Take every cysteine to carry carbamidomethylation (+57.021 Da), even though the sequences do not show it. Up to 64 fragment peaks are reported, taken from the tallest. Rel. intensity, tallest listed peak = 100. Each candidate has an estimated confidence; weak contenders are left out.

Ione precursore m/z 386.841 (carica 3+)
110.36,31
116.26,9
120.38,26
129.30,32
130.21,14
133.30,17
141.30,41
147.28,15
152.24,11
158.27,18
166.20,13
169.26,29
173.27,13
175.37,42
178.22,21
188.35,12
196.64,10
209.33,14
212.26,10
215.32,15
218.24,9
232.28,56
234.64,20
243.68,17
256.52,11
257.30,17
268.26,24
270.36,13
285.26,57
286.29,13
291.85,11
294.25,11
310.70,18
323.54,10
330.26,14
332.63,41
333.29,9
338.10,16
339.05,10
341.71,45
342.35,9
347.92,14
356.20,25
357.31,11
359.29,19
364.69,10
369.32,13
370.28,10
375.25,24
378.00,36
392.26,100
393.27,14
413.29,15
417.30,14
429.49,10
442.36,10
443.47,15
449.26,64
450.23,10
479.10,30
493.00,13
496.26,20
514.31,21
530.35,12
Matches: {"FHAGTN[Ammonia-loss]VGCGR": "70%"}
Matched peaks:
mz,ion
175.37,y1
232.28,y2
285.26,b2
356.20,b3
375.25,y3-NH3 or b8-H2O^2
392.26,y3
393.27,y3 isotope
413.29,b4
449.26,y4
450.23,y4 isotope
493.00,b10^2
514.31,b5

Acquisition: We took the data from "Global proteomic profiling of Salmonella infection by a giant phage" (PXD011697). In terms of species, the sample is from Salmonella phage SPN3US. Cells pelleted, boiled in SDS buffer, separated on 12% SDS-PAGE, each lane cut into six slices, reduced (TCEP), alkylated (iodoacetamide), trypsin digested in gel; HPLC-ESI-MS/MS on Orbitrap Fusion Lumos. The sample: material: cells; medium: M9CA medium with glucose. Proteins were digested with trypsin. Instrument of acquisition: Orbitrap Fusion Lumos. Fragment masses are of low resolution, good to about 0.5 m/z.